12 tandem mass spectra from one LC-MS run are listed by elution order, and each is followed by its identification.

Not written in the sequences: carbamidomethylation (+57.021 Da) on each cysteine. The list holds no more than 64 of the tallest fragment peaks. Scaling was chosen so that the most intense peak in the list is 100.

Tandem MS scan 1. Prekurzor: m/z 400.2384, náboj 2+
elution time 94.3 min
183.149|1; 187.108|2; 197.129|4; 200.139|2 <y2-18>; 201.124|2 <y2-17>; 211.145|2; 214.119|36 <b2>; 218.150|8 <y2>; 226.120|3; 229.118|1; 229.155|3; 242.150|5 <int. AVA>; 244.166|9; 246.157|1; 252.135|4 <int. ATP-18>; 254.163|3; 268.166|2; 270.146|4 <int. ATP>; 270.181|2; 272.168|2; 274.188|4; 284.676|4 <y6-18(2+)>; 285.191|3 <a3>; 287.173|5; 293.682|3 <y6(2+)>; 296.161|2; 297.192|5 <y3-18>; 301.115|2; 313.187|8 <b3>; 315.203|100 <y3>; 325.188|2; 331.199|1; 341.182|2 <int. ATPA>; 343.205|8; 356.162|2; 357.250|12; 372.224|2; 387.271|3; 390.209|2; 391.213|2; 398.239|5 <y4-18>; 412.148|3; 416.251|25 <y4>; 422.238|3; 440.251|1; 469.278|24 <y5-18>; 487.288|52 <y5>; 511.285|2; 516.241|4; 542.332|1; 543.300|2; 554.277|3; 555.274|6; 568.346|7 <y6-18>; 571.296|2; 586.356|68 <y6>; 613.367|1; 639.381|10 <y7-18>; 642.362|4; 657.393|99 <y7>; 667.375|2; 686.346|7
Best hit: (+43.01)-VAVATPAK 99%
Mods: carbamylation on the N-terminus | Elemental formula: C35H62N10O11 | Monoisotopic mass: 798.4600 Da | Precursor mass error: +2.9 ppm | Protein match: Nucleolin (NCL, P19338) | Precursor neutral mass: 798.462 Da

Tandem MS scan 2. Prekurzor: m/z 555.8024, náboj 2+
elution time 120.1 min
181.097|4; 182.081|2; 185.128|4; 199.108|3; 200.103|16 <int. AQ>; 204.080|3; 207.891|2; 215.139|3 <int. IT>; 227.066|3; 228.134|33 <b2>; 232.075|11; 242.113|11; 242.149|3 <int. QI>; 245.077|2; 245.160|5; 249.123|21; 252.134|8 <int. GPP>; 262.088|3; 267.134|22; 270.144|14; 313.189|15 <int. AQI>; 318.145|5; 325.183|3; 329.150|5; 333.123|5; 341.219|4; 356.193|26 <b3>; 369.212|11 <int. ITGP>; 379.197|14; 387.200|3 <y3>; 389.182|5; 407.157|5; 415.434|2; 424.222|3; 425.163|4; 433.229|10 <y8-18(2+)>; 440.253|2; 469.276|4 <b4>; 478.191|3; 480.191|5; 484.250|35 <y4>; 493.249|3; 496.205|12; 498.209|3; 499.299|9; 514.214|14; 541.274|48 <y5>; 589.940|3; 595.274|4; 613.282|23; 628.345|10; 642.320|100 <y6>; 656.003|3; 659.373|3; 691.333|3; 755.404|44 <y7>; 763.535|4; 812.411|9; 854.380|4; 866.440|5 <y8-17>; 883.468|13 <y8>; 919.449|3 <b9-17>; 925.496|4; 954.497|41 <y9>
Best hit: (+43.01)-IAQITGPPDR 99%
Mods: carbamylation on the N-terminus | Elemental formula: C47H79N15O16 | Monoisotopic mass: 1109.5829 Da | Precursor mass error: +6.6 ppm | Protein match: Far upstream element-binding protein 1 (FUBP1, Q96AE4) | Precursor neutral mass: 1109.590 Da

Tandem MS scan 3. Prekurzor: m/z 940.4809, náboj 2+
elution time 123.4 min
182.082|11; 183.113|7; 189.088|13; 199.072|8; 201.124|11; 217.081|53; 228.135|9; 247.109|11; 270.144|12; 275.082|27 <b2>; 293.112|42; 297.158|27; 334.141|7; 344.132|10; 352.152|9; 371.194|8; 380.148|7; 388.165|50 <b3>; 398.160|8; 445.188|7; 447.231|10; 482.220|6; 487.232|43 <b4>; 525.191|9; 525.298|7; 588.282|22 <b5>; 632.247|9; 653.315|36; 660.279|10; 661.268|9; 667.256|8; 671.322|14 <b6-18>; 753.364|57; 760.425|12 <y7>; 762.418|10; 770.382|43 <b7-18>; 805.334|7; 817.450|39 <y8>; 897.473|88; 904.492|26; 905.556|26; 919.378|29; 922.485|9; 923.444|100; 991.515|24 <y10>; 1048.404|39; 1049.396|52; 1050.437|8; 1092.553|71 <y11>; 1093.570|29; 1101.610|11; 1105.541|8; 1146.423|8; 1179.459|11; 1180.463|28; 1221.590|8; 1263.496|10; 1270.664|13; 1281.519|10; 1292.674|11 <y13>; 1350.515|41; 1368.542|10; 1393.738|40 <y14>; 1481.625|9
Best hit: (+43.01)-ACLVTTVTSSGPSQSTIK 90%
Mods: carbamylation on the N-terminus | Elemental formula: C77H134N22O30S | Monoisotopic mass: 1878.9357 Da | Precursor mass error: +6.1 ppm | Protein match: WD repeat-containing protein 11 (WDR11, Q9BZH6) | Precursor neutral mass: 1878.947 Da

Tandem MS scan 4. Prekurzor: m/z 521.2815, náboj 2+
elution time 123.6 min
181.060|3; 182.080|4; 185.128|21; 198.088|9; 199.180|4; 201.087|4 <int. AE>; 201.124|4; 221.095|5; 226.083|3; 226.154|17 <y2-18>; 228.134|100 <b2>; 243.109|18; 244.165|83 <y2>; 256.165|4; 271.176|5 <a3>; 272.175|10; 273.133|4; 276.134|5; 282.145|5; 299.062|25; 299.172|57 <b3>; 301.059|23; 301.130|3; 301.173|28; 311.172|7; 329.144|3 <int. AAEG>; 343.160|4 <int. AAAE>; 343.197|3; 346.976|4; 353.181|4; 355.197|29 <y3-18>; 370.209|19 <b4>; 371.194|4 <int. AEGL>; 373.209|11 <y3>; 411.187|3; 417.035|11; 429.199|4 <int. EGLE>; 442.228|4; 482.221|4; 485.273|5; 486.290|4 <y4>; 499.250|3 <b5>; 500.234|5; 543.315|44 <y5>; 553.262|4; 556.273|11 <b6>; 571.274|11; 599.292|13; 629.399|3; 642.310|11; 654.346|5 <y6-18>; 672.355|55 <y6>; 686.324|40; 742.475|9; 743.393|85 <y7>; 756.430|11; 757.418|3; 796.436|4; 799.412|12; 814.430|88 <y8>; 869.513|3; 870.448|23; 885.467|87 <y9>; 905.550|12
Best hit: (+43.01)-LAAAEGLEPK 99%
Mods: carbamylation on the N-terminus | Elemental formula: C45H76N12O16 | Monoisotopic mass: 1040.5502 Da | Precursor mass error: -1.7 ppm | Precursor neutral mass: 1040.548 Da

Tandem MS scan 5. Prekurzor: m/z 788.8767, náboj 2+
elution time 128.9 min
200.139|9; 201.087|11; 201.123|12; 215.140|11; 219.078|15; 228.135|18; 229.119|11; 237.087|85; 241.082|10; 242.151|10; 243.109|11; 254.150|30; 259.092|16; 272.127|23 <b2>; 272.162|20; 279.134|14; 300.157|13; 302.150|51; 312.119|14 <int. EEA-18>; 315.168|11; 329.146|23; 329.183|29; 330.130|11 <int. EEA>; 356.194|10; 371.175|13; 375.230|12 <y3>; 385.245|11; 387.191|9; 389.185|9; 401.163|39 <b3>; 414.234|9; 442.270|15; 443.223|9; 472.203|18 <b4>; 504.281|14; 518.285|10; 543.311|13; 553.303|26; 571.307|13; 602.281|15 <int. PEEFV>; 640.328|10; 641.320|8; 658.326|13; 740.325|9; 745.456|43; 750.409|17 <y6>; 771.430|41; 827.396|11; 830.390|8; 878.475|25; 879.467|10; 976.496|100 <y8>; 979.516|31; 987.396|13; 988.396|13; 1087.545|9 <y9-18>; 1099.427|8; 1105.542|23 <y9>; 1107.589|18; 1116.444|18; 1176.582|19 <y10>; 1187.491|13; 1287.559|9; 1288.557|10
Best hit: (+43.01)-VEEAEPEEFVVEK 99%
Mods: carbamylation on the N-terminus | Elemental formula: C69H105N15O27 | Monoisotopic mass: 1575.7304 Da | Precursor mass error: +5.3 ppm | Protein match: Chromobox protein homolog 3 (CBX3, Q13185) | Precursor neutral mass: 1575.739 Da

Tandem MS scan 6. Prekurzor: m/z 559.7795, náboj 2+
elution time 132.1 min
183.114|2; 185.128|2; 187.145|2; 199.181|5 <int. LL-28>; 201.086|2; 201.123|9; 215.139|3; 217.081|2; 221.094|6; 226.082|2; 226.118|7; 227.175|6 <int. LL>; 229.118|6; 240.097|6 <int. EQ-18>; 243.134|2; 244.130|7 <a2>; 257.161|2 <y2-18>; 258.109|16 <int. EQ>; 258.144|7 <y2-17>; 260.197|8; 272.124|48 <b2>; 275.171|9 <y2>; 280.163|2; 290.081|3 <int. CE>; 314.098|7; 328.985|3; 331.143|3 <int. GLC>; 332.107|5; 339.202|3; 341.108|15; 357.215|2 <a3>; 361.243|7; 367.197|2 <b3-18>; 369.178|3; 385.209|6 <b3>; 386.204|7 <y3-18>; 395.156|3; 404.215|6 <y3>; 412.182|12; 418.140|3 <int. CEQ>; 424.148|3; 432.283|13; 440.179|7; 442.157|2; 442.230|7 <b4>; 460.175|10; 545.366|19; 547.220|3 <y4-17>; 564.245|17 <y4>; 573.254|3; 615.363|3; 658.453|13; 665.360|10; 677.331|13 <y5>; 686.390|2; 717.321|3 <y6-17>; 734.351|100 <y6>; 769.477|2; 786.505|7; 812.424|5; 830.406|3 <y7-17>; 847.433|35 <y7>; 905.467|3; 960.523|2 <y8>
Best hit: (+43.01)-DLLGLCEQK 99%
Mods: carbamylation on the N-terminus | Elemental formula: C46H79N13O17S | Monoisotopic mass: 1117.5438 Da | Precursor mass error: +0.6 ppm | Protein match: Exportin-1 (XPO1, O14980) | Precursor neutral mass: 1117.544 Da

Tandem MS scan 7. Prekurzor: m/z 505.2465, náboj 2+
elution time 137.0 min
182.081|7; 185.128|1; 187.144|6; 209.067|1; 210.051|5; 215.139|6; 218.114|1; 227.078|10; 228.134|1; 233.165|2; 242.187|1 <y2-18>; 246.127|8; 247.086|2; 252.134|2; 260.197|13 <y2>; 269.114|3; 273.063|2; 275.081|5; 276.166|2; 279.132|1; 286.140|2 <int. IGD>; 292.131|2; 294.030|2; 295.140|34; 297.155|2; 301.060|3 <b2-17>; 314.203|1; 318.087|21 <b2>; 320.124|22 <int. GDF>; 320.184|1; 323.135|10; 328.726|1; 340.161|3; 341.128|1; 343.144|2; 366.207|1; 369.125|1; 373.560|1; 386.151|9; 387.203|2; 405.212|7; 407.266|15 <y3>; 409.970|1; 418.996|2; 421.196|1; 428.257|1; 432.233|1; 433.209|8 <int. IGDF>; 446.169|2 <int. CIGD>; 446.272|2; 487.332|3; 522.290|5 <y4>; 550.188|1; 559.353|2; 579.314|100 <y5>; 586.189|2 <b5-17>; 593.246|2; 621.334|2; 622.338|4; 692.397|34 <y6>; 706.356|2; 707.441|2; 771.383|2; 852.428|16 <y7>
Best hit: (+43.01)-NCIGDFLK 99%
Mods: carbamylation on the N-terminus | Elemental formula: C43H68N12O14S | Monoisotopic mass: 1008.4699 Da | Precursor mass error: +8.5 ppm | Protein match: Cullin-associated NEDD8-dissociated protein 1 (CAND1, Q86VP6) | Precursor neutral mass: 1008.478 Da

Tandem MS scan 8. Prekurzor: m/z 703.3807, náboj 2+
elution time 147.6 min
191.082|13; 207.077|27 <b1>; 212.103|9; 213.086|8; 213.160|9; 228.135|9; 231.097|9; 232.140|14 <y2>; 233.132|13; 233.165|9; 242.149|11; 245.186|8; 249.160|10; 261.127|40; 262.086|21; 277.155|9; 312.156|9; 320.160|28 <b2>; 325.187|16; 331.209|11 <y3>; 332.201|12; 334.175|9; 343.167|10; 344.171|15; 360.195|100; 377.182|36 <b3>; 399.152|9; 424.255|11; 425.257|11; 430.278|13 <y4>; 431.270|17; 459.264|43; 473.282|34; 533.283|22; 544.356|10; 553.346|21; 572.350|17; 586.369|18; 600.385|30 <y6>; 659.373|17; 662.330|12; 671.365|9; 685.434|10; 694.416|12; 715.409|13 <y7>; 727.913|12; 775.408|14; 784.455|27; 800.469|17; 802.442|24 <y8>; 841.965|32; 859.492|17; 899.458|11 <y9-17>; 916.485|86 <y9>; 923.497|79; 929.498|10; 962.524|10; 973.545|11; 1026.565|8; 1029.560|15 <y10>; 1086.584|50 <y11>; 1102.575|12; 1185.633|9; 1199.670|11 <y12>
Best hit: (+43.01)-YLGINSDGLVVGR 99%
Mods: carbamylation on the N-terminus | Elemental formula: C61H100N18O20 | Monoisotopic mass: 1404.7361 Da | Precursor mass error: +7.6 ppm | Protein match: Protein FRG1 (FRG1, Q14331) | Precursor neutral mass: 1404.747 Da

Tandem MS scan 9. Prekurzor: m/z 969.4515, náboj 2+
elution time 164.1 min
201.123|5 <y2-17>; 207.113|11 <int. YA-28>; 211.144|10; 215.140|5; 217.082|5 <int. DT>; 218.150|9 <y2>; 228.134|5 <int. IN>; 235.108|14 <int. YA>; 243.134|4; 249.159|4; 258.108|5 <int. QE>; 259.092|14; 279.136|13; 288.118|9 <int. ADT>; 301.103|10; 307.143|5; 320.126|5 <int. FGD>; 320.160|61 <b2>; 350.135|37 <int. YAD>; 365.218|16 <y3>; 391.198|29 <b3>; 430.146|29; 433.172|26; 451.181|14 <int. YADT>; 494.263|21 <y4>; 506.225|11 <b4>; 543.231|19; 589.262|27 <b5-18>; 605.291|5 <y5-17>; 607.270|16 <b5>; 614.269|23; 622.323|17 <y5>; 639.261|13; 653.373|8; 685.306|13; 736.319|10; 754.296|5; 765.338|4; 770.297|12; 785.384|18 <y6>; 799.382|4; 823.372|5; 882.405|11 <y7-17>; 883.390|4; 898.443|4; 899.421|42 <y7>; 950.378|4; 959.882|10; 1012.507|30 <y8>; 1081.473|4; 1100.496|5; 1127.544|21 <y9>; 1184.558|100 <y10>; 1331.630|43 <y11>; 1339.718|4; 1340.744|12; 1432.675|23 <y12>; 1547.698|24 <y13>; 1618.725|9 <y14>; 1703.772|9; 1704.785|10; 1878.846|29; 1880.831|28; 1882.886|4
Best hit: (+43.01)-IYADTFGDINYQEFAK 99%
Mods: carbamylation on the N-terminus | Elemental formula: C89H124N20O29 | Monoisotopic mass: 1936.8843 Da | Precursor mass error: +2.1 ppm | Protein match: 116 kDa U5 small nuclear ribonucleoprotein component (EFTUD2, Q15029) | Precursor neutral mass: 1936.888 Da

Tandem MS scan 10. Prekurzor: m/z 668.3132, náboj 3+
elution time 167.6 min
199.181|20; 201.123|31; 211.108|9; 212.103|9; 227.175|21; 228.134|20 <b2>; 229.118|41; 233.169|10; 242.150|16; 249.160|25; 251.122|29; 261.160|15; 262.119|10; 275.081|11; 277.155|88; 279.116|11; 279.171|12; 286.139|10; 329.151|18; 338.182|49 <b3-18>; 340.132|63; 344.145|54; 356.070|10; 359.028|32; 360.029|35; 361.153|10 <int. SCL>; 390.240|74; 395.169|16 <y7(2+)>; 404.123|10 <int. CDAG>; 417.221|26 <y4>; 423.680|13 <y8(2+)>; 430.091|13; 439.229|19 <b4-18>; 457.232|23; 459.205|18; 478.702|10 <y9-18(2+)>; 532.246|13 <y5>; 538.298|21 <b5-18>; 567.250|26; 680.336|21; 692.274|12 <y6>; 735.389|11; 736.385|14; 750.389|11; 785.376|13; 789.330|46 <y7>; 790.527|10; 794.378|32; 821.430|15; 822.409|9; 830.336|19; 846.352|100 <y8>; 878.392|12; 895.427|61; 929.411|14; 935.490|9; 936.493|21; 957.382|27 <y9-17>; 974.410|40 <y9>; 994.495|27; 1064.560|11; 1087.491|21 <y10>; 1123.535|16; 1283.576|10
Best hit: (+43.01)-AIQTVSCLLQGPCDAGNR 90%
Mods: carbamylation on the N-terminus | Elemental formula: C80H135N27O29S2 | Monoisotopic mass: 2001.9360 Da | Precursor mass error: -9.1 ppm | Protein match: Protein unc-45 homolog A (UNC45A, Q9H3U1) | Precursor neutral mass: 2001.918 Da

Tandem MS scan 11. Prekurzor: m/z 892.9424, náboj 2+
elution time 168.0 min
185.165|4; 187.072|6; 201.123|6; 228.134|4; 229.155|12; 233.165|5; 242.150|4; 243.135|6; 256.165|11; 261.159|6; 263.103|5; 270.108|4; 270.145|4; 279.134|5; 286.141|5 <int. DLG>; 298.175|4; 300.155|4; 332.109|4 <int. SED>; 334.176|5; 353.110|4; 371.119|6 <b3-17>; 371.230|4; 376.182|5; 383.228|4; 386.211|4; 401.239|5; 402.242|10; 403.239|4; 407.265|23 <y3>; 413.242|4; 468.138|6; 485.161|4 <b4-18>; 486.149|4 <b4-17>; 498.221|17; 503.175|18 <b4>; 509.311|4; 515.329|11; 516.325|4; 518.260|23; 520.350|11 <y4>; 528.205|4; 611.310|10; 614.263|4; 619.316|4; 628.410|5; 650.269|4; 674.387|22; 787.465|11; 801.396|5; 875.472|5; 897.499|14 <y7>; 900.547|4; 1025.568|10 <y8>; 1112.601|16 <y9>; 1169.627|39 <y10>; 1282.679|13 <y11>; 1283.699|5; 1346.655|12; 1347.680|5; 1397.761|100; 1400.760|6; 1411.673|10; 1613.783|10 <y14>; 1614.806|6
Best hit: (+43.01)-QSEDLGSQFTEIFIK 99%
Mods: carbamylation on the N-terminus | Elemental formula: C79H121N19O28 | Monoisotopic mass: 1783.8628 Da | Precursor mass error: +4.1 ppm | Protein match: General vesicular transport factor p115 (USO1, O60763) | Precursor neutral mass: 1783.870 Da

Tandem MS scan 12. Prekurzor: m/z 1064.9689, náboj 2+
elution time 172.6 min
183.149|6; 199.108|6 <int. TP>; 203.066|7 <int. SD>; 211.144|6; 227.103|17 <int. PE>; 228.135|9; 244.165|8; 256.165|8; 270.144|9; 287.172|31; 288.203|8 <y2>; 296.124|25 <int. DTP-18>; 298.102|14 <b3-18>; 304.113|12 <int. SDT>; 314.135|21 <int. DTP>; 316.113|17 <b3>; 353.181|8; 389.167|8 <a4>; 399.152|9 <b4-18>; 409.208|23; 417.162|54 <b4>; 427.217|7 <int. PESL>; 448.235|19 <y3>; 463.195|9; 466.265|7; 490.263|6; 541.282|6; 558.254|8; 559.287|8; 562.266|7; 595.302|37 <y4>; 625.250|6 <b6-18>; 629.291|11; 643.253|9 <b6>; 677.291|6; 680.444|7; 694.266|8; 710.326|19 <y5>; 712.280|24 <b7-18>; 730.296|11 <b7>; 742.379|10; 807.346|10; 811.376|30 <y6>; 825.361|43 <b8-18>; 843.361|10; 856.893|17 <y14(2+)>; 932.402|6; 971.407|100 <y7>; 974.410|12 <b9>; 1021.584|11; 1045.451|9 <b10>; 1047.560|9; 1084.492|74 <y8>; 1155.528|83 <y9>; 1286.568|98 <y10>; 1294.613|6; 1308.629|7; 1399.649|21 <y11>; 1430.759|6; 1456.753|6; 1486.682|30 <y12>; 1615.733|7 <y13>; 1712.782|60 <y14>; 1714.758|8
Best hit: (+42.01)-ASDTPESLMALCTDFCLR 99%
Mods: acetylation on the N-terminus | Elemental formula: C88H141N23O32S3 | Monoisotopic mass: 2127.9275 Da | Precursor mass error: -2.0 ppm | Protein match: Protein zer-1 homolog (ZER1, Q7Z7L7) | Precursor neutral mass: 2127.923 Da

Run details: The sample was sourced from Homo sapiens. A methods benchmark asking whether a fast online 2D SCX-RP UHPLC-MS/MS workflow can match or beat long-gradient 1D RP UHPLC-MS/MS for proteome coverage, given total analysis time and sample amount. A human cell lysate digest was analysed by 1D runs with gradients from 45 to 600 min in triplicate, and by 2D runs with short or long gradients over SCX salt-step fractions. Experimental condition: run type: fraction series; material: cell lysate tryptic digest; method: 2D SCX-RP UHPLC-MS/MS, long gradients; fraction: SCX flow-through. The proteins were cleaved with trypsin. Acquired with HCD fragmentation.